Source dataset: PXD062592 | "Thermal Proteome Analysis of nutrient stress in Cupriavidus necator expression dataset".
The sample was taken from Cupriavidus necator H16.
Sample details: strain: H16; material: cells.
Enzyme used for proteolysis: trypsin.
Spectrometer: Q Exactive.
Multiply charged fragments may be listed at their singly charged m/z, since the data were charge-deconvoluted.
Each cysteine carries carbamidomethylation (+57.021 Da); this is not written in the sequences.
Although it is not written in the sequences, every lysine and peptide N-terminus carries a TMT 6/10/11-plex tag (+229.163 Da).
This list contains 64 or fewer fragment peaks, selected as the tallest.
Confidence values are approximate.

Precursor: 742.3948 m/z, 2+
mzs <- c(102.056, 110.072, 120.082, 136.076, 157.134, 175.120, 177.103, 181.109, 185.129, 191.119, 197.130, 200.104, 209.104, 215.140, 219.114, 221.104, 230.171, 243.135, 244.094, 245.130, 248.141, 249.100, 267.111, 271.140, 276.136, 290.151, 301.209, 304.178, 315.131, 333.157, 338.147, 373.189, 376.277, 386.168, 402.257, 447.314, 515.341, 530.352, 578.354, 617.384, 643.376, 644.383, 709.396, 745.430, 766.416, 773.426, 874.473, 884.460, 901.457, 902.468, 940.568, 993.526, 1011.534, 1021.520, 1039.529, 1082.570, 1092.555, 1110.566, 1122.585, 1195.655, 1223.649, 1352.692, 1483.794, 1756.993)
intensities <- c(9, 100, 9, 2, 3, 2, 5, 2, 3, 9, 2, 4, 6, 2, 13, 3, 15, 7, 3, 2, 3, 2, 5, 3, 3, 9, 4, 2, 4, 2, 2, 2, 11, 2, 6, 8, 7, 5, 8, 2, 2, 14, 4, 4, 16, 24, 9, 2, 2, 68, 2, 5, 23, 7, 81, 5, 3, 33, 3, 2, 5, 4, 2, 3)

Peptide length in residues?
Its length is 11 residues.

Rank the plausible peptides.
ATIEEEHALEL (prob. 99%)

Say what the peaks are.
102.06 imm E
110.07 imm H
157.13 internal AL-CO
181.11 internal HA-CO
185.13 internal AL
197.13 internal TI-H2O
209.10 internal HA
215.14 internal TI
230.17 whole tag
243.14 y2-H2O
249.10 internal EH-H2O
267.11 internal EH
301.21 b1
338.15 internal EHA
402.26 b2
515.34 b3
644.38 b4
745.43 a5
773.43 b5
874.47 a6
884.46 b6-H2O
902.47 b6
1011.53 a7
1021.52 b7-H2O
1039.53 b7
1082.57 a8
1092.56 b8-H2O
1110.57 b8
1195.66 a9
1223.65 b9
1352.69 b10
1483.79 precursor

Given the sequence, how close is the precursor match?
The error is -1.2 ppm, given a calculated m/z of 742.3957.

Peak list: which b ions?
b1, b2, b3, b4, b5, b6, b7, b8, b9 and b10.

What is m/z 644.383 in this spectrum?
Peak m/z 644.383 -> b4: the first 4 residues (ATIE), charge 1+.

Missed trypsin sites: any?
Missed sites: 0.